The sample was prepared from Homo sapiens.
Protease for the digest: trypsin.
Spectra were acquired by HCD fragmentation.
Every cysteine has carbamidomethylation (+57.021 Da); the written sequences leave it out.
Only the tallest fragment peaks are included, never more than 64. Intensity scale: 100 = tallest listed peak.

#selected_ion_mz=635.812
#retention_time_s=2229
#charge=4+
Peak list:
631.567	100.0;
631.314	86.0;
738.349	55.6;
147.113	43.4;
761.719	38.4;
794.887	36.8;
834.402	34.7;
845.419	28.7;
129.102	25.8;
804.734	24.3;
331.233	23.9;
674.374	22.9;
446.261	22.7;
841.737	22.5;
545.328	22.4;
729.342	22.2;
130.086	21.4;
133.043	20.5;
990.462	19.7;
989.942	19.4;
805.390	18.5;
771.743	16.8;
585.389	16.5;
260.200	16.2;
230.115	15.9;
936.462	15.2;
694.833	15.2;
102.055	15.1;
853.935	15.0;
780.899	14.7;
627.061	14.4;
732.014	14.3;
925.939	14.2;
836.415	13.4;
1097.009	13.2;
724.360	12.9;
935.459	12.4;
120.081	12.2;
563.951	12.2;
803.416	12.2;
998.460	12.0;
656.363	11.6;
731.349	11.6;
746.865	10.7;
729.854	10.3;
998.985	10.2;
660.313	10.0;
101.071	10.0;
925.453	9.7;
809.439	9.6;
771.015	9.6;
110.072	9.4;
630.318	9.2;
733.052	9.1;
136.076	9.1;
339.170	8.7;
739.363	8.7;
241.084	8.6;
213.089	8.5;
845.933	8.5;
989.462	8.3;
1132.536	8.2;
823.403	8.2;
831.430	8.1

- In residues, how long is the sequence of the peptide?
  The peptide has 21 residues.

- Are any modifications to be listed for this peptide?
  No.

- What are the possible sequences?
  QESTEYRRQVQSLTCEVDALK
Estimated probability: 99%

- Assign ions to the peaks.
  a1 = 101.071; imm. E = 102.055; y1-H2O = 129.102; y1-NH3 = 130.086; imm. C(cam) = 133.043; imm. Y = 136.076; y1 = 147.113; a2 = 230.115; b2-NH3 = 241.084; y2 = 260.200; y3 = 331.233; y4 = 446.261; y5 = 545.328; b10-H2O^2 = 630.318; prec-H2O^4 = 631.314; prec-NH3^4 = 631.567; y6-H2O = 656.363; y6 = 674.374; b11-NH3^2 = 694.833; b12-NH3^2 = 738.349; b12^2 = 746.865; y19^3 = 761.719; b13-NH3^2 = 794.887; b13^2 = 803.416; y20^3 = 804.734; y7 = 834.402; b14-NH3^2 = 845.419; b14^2 = 853.935; y8 = 935.459; b16-H2O^2 = 989.462; b16-NH3^2 = 989.942; b16^2 = 998.460; b18-NH3^2 = 1097.009; b19-NH3^2 = 1132.536